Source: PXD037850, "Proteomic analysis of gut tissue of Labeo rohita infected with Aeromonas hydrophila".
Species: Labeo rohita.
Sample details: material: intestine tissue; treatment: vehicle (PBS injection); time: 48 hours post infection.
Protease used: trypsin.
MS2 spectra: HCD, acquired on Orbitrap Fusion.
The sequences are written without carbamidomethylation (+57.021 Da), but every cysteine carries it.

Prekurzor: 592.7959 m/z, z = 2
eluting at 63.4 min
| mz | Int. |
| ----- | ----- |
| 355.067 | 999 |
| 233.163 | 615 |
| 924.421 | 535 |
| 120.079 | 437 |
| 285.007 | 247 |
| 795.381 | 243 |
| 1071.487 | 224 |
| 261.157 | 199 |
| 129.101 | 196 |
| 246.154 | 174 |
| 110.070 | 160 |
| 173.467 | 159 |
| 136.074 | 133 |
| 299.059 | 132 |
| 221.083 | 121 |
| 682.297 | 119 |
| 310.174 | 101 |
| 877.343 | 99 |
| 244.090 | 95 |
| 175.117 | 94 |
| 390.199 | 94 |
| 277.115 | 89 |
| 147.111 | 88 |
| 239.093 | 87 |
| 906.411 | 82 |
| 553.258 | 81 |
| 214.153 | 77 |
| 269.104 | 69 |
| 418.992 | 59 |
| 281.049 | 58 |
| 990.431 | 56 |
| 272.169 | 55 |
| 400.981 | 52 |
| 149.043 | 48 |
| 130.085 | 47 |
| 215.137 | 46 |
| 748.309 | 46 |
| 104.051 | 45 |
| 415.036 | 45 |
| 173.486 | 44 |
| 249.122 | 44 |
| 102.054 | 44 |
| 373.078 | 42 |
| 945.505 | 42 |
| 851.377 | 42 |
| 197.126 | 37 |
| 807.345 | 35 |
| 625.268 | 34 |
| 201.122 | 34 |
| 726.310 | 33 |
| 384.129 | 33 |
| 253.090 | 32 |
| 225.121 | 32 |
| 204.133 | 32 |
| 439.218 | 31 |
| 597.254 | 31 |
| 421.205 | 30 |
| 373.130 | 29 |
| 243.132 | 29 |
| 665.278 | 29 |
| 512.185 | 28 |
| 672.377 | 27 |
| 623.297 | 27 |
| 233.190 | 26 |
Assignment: LFELENEYK (firm, 99%)
Modifications: none
Molecular formula: C55H81N11O18
Calculated mass: 1183.5761 Da
Share of listed intensity explained: 51%
Backbone bonds with an ion: 8 of 8
Observed mass: 1183.577 Da
Labelled peaks:
147.111,y1
310.174,y2
439.218,y3
553.258,y4
682.297,y5
795.381,y6
924.421,y7
1071.487,y8
261.157,b2
390.199,b3
129.101,y1-H2O
130.085,y1-NH3
421.205,y3-H2O
906.411,y7-H2O
233.163,a2
215.137,internal EL-CO
225.121,internal EL-H2O
243.132,internal EL
244.090,internal EN
249.122,internal FE-CO
277.115,internal FE
373.130,internal ENE
102.054,immonium E
120.079,immonium F
136.074,immonium Y